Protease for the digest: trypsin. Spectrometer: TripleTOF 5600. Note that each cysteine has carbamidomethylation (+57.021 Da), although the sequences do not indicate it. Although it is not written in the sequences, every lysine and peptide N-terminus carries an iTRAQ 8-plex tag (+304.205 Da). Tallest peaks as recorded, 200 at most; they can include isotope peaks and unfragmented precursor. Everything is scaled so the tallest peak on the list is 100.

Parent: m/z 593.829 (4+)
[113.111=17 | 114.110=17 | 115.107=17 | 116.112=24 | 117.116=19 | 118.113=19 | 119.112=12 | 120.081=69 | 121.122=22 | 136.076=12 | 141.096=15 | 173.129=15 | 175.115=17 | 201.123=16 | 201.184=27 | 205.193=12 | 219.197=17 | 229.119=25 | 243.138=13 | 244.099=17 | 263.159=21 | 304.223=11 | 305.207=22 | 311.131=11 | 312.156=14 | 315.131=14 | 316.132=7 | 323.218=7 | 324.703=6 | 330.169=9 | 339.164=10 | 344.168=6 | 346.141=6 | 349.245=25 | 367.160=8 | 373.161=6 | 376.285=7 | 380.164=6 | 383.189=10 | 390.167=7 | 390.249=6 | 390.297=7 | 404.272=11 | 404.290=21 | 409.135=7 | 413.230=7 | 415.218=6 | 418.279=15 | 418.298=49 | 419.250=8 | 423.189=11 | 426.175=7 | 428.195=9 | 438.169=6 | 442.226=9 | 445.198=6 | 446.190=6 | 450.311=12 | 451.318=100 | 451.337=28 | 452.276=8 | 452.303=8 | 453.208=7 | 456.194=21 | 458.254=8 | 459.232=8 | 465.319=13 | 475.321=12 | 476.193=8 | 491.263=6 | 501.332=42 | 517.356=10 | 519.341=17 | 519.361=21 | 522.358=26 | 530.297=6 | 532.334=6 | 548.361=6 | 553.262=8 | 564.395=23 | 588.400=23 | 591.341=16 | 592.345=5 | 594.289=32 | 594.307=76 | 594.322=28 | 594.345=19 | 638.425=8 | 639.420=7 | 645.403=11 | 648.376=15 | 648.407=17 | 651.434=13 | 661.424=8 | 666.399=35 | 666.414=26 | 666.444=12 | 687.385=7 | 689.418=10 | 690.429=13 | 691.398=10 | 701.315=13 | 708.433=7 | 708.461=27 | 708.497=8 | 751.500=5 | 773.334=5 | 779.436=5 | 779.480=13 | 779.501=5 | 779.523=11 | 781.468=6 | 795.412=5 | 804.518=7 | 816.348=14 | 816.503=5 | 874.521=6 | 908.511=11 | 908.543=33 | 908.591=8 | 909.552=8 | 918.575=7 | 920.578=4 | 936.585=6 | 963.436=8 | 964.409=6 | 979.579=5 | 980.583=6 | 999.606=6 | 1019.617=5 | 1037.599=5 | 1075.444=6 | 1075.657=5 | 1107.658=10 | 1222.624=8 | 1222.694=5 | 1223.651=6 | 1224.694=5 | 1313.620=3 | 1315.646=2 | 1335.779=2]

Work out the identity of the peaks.
| m/z | ion |
|---|---|
| 451.318 | y1 +K |
| 564.395 | y2 +L |
| 651.434 | y3 +S |
| 708.461 | y4 +G |
| 936.585 | y6 +DL |
| 1037.599 | y7 +T |
| 418.298 | b1 +I |
| 519.341 | b2 +T |
| 666.414 | b3 +F |
| 779.501 | b4 +L |
| 908.543 | b5 +E |
| 979.579 | b6 +A |
| 1107.658 | b7 +Q |
| 804.518 | y5-17 |
| 918.575 | y6-18 |
| 1019.617 | y7-18 |
| 501.332 | b2-18 |
| 648.407 | b3-18 |
| 390.297 | a1 |
| 638.425 | a3 |
| 751.500 | a4 |
| 312.156 | int DIT-18 |
| 315.131 | int AQD |
| 330.169 | int DIT |
| 113.111 | tag reporter |
| 114.110 | tag reporter |
| 115.107 | tag reporter |
| 116.112 | tag reporter |
| 117.116 | tag reporter |
| 118.113 | tag reporter |
| 119.112 | tag reporter |
| 121.122 | tag reporter |
| 316.132 | int AQD 13C |
| 909.552 | b5 13C |
| 980.583 | b6 13C |

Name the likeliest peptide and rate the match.
ITFLEAQDITDLGSLK (very high, 99%)

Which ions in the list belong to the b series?
b1, b2, b3, b4, b5, b6 and b7.

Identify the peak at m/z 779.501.
At m/z 779.501: b4, corresponding to the first 4 residues (ITFL), charge 1+.